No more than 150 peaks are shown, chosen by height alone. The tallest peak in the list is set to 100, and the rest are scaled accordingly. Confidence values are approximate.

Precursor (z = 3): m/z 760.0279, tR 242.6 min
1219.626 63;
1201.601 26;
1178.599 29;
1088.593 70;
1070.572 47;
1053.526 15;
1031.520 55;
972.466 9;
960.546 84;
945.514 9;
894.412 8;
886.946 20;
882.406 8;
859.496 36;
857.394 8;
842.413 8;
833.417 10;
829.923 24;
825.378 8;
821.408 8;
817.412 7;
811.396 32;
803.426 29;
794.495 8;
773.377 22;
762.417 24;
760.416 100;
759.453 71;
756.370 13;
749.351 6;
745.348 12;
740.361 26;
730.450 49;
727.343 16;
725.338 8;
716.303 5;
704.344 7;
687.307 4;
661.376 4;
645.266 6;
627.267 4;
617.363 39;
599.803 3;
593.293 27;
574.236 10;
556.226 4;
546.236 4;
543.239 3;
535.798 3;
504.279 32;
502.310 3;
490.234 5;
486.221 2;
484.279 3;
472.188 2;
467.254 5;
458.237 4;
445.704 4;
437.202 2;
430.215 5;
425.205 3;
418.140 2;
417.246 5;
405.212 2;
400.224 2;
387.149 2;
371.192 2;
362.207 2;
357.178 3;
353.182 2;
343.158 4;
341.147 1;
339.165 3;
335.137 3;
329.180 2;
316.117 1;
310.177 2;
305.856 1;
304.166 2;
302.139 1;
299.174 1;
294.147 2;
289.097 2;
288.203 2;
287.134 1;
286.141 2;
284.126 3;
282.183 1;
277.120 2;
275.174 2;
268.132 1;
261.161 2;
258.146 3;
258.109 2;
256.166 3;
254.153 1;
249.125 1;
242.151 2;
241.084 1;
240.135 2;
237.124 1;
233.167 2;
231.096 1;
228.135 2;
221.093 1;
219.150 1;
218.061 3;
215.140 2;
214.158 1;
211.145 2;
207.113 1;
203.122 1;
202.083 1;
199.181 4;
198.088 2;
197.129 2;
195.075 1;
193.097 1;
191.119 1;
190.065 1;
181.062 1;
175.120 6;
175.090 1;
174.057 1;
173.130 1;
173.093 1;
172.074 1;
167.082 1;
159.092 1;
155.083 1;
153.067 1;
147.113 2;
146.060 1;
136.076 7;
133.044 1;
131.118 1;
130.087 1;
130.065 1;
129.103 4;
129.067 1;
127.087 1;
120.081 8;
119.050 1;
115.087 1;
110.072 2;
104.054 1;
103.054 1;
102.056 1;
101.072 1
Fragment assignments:
m/z 960.546: y8
m/z 1088.593: y9
m/z 1219.626: y10
m/z 730.450: y6
m/z 1070.572: y9-H2O
m/z 617.363: y5
m/z 859.496: y7
m/z 504.279: y4
m/z 773.377: y13-NH3++
m/z 574.236: b6
m/z 817.412: y14++
m/z 175.120: y1
m/z 645.266: b7
m/z 417.246: y3
m/z 716.303: b8
m/z 546.236: a6
m/z 556.226: b6-H2O
m/z 627.267: b7-H2O
m/z 535.798: y9-H2O++
m/z 357.178: int(AEGV)
m/z 218.061: b2
m/z 371.192: int(VAAE)
m/z 228.135: int(GVA)
m/z 400.224: y3-NH3
m/z 418.140: b4
m/z 242.151: int(VAA)
m/z 286.141: int(EGV)
m/z 258.109: int(AEG)
m/z 304.166: y2
m/z 289.097: b3
m/z 316.117: int(AED)
m/z 231.096: int(TE)
m/z 287.134: y2-NH3
m/z 299.174: int(GVAA)
m/z 268.132: int(EGV-H2O)
m/z 102.056: imm. E
m/z 133.044: imm. C(cam)
m/z 101.072: imm. Q
m/z 190.065: a2
m/z 104.054: imm. M
Possible sequences: {"GC[Carbamidomethyl]AEGVAAEDVMQTEILSLER": "very high, 99%"}
PTMs: carbamidomethylation on C2; Molecular formula: C93H156N26O36S2; Calculated monoisotopic mass: 2277.0617 Da; Error: +0.1 ppm; Matched intensity: 40%; Bonds covered: 16 of 20; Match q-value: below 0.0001; From protein: Putative GCN1 (BN1205_024090, A0A0F7UX84); Observed mass: 2277.062 Da; Residues whose order the peaks leave open: G1-C2, G5-V6, E9-V11

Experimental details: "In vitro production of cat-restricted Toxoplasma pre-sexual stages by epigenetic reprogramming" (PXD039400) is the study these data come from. Species in the dataset: Homo sapiens and Toxoplasma gondii RH. Sample conditions: strain: RH AP2XII-1 mAID / AP2XI-2 mAID; material: infected human foreskin fibroblast cells; genotype: AP2XII-1 and AP2XI-2 conditional double knockdown (auxin-inducible degron); treatment: indole-3-acetic acid (AP2 depletion); time: 48 h; medium: DMEM with 10% fetal bovine serum. Protease used: trypsin. Analysis was carried out on Q Exactive HF.